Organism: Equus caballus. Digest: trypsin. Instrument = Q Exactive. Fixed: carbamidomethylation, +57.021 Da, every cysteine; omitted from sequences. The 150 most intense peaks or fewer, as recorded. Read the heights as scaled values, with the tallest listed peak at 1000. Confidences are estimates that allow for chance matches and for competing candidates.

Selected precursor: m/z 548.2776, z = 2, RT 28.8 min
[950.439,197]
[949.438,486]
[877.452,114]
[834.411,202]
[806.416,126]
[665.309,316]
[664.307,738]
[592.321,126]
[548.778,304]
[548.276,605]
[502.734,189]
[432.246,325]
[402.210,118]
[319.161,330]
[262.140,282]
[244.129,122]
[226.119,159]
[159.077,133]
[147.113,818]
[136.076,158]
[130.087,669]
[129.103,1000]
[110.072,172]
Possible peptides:
#1 TGSRFDLGDK	99%
Modified residues: none; Molecular formula: C46H74N14O17; Theoretical neutral mass: 1094.5356 Da; Bonds covered: 6 of 9; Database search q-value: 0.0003; Protein's organism: Equus caballus; Residues the ladder does not order: T1-G2, S3-R4, F5-D6
Fragment assignments:
- y1, 147.11
- y2, 262.14
- y3, 319.16
- y4, 432.25
- b2, 159.08
- b4, 402.21
- b6, 664.31
- b8, 834.41
- b9, 949.44
- y1-H2O, 129.10
- y1-NH3, 130.09
- y2-H2O, 244.13
- a8, 806.42
- parent^2, 548.28
- parent^2 13C, 548.78
- b6 13C, 665.31
- b9 13C, 950.44